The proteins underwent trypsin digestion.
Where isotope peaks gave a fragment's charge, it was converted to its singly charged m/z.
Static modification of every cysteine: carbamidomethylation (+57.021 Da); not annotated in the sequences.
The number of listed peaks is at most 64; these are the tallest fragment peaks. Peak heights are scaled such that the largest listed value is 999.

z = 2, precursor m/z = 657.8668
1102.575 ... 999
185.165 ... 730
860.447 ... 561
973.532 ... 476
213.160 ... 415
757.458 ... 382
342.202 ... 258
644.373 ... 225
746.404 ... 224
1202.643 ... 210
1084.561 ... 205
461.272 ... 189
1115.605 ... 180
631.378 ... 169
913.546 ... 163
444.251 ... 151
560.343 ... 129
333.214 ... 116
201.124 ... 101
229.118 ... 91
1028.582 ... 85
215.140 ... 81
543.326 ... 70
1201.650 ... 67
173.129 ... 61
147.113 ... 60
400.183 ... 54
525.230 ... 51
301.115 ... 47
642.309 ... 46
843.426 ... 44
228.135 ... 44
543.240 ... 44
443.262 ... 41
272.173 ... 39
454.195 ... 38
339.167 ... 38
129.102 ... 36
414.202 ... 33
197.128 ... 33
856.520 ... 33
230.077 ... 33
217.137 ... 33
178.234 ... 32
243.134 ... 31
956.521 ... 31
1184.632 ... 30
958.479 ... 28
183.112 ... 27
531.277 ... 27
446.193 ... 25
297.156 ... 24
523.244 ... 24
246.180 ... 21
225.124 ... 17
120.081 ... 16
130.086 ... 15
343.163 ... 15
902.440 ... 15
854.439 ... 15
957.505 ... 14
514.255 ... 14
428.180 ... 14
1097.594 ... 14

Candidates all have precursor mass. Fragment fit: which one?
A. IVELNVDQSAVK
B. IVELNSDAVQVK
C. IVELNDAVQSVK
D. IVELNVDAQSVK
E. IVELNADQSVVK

C. Per candidate, the matched b and y ions number 9 for A, 9 for B, 13 for C, 11 for D and 10 for E.

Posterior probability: 0.99
Labelled peaks: y1-H2O (129.10) | y1-NH3 (130.09) | y1 (147.11) | a2 (185.17) | internal VE-CO (201.12) | b2 (213.16) | internal EL-CO (215.14) | internal EL-H2O (225.12) | internal LN (228.14) | internal VE (229.12) | internal ND (230.08) | internal EL (243.13) | y2 (246.18) | internal NDA (301.12) | y3 (333.21) | b3 (342.20) | internal LND (343.16) | internal NDAV (400.18) | internal LNDA (414.20) | y4-H2O (443.26) | y4 (461.27) | y5 (560.34) | y6 (631.38) | y7 (746.40) | y8-NH3 (843.43) | y8 (860.45) | y9 (973.53) | y10-H2O (1084.56) | y10 (1102.58) | y11 (1201.65)